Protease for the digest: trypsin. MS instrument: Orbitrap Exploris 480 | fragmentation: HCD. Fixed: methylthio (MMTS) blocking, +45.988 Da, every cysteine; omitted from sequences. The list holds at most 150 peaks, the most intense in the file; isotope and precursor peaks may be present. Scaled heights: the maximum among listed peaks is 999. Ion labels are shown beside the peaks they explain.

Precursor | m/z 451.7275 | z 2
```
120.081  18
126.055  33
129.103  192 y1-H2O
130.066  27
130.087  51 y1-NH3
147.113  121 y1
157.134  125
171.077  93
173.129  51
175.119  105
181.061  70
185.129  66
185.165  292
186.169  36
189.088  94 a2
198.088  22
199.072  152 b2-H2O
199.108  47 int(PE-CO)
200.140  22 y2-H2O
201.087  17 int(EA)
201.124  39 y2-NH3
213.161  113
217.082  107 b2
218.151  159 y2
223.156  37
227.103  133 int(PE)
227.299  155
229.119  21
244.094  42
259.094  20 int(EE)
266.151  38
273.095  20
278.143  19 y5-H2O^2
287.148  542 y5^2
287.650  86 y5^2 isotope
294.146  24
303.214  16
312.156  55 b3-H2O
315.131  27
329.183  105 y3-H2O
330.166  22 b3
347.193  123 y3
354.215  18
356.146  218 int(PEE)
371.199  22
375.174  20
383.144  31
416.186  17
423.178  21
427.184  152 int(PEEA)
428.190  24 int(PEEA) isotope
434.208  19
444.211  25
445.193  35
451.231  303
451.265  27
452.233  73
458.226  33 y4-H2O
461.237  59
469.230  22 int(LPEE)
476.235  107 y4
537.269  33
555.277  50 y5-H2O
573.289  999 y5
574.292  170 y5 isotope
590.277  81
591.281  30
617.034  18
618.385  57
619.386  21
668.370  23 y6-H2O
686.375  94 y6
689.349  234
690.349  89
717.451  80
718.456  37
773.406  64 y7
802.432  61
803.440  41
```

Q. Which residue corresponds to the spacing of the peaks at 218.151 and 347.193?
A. It works out to 129.042, which fits glutamate (E) (residue mass 129.043).

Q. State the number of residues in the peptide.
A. It contains 8 residues.

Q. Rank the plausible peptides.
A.
1. ESLPEEAK | high, 99%

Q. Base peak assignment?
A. Identity of m/z 573.289: y5 - the last 5 residues (PEEAK), charge 1+.